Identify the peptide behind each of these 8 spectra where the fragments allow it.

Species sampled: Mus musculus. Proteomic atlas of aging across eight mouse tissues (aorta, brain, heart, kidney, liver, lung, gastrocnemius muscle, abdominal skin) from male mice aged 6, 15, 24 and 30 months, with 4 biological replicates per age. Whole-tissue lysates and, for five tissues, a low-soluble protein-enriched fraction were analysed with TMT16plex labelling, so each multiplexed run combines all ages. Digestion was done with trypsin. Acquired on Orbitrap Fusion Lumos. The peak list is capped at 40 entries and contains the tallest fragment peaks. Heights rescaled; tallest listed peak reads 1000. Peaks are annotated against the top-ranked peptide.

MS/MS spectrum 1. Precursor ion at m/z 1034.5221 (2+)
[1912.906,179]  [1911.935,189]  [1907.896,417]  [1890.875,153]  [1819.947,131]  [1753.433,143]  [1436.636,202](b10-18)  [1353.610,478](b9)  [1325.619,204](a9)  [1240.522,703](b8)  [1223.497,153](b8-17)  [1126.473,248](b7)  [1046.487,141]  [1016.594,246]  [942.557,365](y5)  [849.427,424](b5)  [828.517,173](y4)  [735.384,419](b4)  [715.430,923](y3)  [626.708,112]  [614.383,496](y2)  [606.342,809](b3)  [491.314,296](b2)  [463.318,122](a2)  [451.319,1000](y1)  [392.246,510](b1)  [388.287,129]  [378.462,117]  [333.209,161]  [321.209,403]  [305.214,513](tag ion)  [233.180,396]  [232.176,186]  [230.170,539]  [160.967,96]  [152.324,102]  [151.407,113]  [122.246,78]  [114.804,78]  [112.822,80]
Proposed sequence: [+304.2071]-SVDENC[+45.9877]QNITYK[+304.2071]
Est. probability: 90%
Lower-ranked matches: none in contention
Protein's organism: Mus musculus
Precursor neutral mass: 2067.030 Da

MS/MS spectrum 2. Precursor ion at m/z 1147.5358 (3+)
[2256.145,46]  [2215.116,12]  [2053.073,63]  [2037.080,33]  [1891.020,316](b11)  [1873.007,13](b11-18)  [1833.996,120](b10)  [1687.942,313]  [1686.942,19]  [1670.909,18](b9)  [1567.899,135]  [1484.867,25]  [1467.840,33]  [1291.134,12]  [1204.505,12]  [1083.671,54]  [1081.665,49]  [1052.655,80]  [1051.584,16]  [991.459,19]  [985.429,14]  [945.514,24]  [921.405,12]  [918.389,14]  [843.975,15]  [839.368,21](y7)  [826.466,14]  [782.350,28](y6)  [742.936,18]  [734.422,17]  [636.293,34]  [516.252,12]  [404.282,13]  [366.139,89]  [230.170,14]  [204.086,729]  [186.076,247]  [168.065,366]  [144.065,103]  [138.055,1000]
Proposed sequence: [+304.2071]-QHC[+45.9877]AYTIAK[+304.2071]YGMSMC[+45.9877]VLGMAEEFR picked at isotope +1
Est. probability: 40%
Lower-ranked matches: [+304.2071]-Q[+0.9840]HC[+45.9877]AYTIAK[+304.2071]YGMSMC[+45.9877]VLGMAEEFR (5%)
Precursor neutral mass: 3439.586 Da (M+1 peak)

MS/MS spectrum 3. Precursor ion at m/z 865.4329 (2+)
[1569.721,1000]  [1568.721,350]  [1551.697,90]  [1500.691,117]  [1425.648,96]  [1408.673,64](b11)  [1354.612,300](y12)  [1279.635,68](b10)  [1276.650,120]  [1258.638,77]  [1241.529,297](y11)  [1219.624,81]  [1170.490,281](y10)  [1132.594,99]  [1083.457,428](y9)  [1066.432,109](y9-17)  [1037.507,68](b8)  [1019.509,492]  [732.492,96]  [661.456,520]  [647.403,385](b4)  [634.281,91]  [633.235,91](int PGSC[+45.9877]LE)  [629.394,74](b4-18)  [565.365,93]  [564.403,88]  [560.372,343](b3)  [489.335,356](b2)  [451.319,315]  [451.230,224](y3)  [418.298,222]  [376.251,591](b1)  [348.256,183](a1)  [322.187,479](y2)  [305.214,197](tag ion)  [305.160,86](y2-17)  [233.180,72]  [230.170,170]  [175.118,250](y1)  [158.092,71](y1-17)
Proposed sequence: [+304.2071]-ALASPGSC[+45.9877]LEEFR
Est. probability: 90%
Lower-ranked matches: none in contention
Precursor neutral mass: 1728.851 Da

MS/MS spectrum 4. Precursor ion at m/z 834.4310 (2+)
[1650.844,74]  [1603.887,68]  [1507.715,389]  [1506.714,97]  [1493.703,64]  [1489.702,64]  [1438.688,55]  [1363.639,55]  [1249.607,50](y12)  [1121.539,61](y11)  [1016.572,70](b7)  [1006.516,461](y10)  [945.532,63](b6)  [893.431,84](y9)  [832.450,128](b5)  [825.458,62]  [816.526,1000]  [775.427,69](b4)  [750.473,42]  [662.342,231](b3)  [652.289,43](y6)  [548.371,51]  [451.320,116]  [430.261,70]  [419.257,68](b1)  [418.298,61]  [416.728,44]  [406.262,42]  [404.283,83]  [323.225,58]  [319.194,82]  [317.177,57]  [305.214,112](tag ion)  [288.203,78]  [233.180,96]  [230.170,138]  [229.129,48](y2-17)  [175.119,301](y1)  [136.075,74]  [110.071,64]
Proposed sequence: [+304.2071]-NQDLGLAGSC[+45.9877]LAR
Est. probability: 90%
Lower-ranked matches: none in contention
Protein's organism: Mus musculus
Precursor neutral mass: 1666.847 Da

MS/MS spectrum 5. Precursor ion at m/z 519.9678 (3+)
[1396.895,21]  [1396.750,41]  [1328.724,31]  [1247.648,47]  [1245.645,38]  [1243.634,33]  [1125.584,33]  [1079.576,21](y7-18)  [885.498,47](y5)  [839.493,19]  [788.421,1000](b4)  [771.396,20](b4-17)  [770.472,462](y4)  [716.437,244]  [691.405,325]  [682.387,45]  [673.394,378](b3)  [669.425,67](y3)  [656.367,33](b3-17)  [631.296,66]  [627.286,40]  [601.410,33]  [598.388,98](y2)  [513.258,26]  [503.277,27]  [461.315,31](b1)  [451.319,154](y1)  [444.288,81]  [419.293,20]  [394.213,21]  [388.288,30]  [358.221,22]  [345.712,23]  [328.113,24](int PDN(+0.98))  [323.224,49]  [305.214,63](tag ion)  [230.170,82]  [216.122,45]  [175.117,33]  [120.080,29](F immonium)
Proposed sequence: (+304.21)-RPDN(+0.98)TAFK(+304.21)
Est. probability: 99%
Lower-ranked matches: none in contention
Mods: a TMTpro tag on the N-terminus, deamidation on N4 and a TMTpro tag on K8
Protein's organism: Mus musculus
Precursor neutral mass: 1556.882 Da
Stretches of unproven order: P2-D3

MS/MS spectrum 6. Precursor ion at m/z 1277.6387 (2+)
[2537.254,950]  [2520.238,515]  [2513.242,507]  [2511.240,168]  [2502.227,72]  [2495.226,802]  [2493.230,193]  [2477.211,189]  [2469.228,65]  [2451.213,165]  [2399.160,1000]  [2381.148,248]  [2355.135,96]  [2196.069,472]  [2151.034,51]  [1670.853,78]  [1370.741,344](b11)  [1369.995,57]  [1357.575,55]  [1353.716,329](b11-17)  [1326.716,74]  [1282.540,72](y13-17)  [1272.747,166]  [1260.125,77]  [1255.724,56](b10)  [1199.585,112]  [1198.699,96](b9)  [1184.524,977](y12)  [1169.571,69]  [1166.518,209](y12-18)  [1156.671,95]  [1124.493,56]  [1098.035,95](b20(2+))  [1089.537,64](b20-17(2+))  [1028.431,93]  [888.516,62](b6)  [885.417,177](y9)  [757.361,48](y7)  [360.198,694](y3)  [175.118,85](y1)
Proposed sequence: (+304.21)-GTP(+15.99)GVRGPRGDP(+15.99)GEAGPQGDQGR
Est. probability: 35%
Lower-ranked matches: none in contention
Precursor neutral mass: 2553.263 Da

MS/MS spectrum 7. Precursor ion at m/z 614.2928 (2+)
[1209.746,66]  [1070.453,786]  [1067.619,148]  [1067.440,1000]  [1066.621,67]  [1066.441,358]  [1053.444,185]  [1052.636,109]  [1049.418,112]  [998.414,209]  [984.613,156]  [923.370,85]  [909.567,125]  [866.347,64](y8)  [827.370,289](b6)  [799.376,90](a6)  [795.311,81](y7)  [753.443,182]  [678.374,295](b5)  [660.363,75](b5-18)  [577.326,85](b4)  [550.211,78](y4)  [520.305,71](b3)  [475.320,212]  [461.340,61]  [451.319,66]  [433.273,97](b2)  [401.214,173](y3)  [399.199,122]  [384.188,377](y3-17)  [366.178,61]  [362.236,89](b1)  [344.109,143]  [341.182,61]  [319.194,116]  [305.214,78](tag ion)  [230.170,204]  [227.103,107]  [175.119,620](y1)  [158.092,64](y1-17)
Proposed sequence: [+304.2071]-GASGTC[+45.9877]PER
Est. probability: 90%
Lower-ranked matches: none in contention
Protein's organism: Mus musculus
Precursor neutral mass: 1226.571 Da

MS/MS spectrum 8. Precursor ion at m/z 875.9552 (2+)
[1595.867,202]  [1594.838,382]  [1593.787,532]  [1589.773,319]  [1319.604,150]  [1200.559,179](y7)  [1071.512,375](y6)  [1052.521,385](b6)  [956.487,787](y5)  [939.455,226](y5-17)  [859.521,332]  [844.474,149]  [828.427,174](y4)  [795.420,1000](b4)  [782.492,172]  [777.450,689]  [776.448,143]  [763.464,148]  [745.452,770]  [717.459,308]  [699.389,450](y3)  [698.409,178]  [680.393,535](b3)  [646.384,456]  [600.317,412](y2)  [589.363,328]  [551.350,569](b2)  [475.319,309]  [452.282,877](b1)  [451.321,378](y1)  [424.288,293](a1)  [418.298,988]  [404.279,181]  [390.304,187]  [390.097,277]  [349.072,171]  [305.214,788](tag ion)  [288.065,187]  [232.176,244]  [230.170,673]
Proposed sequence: [+304.2071]-FVEDQEVC[+45.9877]K[+304.2071]
Est. probability: 90%
Lower-ranked matches: none in contention
Protein's organism: Mus musculus
Precursor neutral mass: 1749.896 Da